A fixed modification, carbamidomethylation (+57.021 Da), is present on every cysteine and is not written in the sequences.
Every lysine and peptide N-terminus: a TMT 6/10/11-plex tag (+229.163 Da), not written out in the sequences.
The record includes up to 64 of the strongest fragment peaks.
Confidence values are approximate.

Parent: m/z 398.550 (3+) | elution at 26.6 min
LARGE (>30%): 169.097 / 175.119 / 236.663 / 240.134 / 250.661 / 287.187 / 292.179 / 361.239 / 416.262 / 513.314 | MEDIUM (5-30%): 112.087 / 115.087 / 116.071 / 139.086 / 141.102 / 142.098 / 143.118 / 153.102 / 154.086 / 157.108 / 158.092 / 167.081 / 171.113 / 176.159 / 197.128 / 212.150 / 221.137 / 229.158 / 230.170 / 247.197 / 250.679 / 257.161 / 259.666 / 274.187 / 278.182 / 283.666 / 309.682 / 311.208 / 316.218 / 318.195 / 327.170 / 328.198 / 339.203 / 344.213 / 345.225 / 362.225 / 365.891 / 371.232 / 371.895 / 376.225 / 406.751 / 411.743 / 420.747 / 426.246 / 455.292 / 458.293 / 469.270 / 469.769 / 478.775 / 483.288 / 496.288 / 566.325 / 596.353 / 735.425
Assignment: NRT(+79.97)PAAVR
Probability correct: 0.99
Mods: phosphorylation on T3; Share of listed intensity explained: 59%; Backbone bonds with an ion: 7 of 7; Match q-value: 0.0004; Residues the ladder does not order: none
Peak labels:
mz,ion
175.119,y1
274.187,y2
345.225,y3
416.262,y4
513.314,y5
257.161,y5++
344.213,b1
250.661,b2++
157.108,y1-H2O
158.092,y1-NH3
328.198,y3-NH3
496.288,y5-NH3
596.353,y6-H3PO4
483.288,b2-NH3
292.179,b3-H3PO4++
376.225,b5-H3PO4++
411.743,b6-H3PO4++
316.218,a1
365.891,precursor-H3PO4+++
141.102,int(PA-CO)
143.118,int(AV-CO)
169.097,int(PA)
171.113,int(AV)
240.134,int(PAA)
339.203,int(PAAV)
112.087,R-NH3 immonium
230.170,whole tag

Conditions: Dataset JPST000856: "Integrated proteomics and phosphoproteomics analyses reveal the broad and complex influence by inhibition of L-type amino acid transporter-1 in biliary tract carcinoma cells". The sample was obtained from Homo sapiens. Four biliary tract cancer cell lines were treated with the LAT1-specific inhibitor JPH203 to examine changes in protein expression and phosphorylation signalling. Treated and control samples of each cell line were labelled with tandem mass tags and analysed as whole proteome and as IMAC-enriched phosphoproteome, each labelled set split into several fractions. Cells treated with JPH203 for 1 day; proteins digested, TMT-labelled, phosphopeptides enriched by immobilized metal affinity chromatography (IMAC) or whole proteome analysed; fractionated; LC-MS/MS on Q Exactive with MS2-based TMT quantitation. The sample: strain: KKU-213; material: biliary tract cancer cells; extract: IMAC phosphopeptide enrichment. Digestion: trypsin. Run on Q Exactive.